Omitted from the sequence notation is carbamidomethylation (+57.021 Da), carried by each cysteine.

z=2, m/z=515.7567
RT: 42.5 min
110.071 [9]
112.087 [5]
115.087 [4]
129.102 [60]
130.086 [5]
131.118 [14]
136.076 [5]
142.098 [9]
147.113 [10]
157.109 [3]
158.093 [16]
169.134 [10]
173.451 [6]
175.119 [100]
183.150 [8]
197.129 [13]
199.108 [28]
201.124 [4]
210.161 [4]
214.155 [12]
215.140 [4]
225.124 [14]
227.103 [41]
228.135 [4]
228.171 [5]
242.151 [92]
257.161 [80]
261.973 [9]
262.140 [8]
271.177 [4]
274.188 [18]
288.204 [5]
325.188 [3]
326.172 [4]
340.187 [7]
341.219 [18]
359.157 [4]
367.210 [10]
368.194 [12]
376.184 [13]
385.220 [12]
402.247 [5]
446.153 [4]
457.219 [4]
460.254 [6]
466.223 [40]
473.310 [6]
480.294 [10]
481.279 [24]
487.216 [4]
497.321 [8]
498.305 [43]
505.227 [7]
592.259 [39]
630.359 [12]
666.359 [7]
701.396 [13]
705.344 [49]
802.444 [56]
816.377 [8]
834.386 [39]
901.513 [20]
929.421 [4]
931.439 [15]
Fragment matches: 147.113: y1, 262.140: y2, 376.184: y3, 505.227: y4, 592.259: y5, 705.344: y6, 834.386: y7, 931.439: y8, 466.223: y8++, 197.129: b2, 326.172: b3, 129.102: y1-H2O, 130.086: y1-NH3, 359.157: y3-NH3, 487.216: y4-H2O, 816.377: y7-H2O, 457.219: y8-H2O++, 169.134: a2, 340.187: PEI internal, 446.153: SEND internal
Suggested sequence: VPEISENDK
ID confidence: 0.99
PTMs: none
Calculated monoisotopic mass: 1029.4979 Da
Precursor mass error: +1.0 ppm
Share of listed intensity explained: 31%
Bond coverage: 8 of 8
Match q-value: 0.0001
Measured neutral mass: 1029.499 Da
Order not fixed by the main ion series: none
Likely co-fragmented peptide: KVTAGIGVER (2+), giving 175.119: y1, 228.171: b2, 460.254: y4, 630.359: y6, 701.396: y7, 802.444: y8, 901.513: y9

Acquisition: This sample is of Fusobacterium nucleatum subsp. nucleatum ATCC 23726 origin. The sample: strain: ATCC 23726; material: cells; genome: NZ_CP028109.1. Digestion of the proteins employed trypsin. Which instrument and fragmentation? Orbitrap Fusion and HCD.